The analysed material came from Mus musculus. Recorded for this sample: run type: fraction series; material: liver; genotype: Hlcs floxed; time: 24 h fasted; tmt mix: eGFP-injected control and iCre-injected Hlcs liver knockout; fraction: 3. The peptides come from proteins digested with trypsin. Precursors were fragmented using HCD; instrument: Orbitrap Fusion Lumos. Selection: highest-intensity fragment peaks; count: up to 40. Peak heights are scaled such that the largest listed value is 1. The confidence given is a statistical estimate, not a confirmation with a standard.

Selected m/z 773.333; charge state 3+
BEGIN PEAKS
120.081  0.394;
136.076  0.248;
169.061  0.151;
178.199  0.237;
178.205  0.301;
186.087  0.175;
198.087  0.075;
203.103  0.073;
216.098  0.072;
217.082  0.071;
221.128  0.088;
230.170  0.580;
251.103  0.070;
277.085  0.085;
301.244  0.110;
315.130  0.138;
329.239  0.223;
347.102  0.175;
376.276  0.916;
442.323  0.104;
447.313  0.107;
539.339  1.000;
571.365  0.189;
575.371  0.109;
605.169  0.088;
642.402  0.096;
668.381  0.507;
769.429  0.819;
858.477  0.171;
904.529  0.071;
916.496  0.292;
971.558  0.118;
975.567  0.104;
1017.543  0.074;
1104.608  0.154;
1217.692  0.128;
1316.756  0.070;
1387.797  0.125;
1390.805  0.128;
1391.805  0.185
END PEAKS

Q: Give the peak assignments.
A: 120.081: immonium F; 136.076: immonium Y; 169.061: b2-NH3; 186.087: b2; 198.087: internal-NT-H2O; 216.098: internal-NT; 217.082: internal-SE; 230.170: tag ion; 251.103: internal-YS; 277.085: internal-EM(+15.99); 315.130: b3; 347.102: internal-C(+57.02)AD; 376.276: y1; 539.339: y2; 605.169: b5-NH3; 668.381: y3; 769.429: y4; 916.496: y5; 1017.543: y6

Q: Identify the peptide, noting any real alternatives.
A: GQEM(+15.99)C(+57.02)ADYSENTFTEYK(+229.16) (confidence 0.99)

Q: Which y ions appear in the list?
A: y1, y2, y3, y4, y5 and y6.

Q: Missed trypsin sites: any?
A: It has none.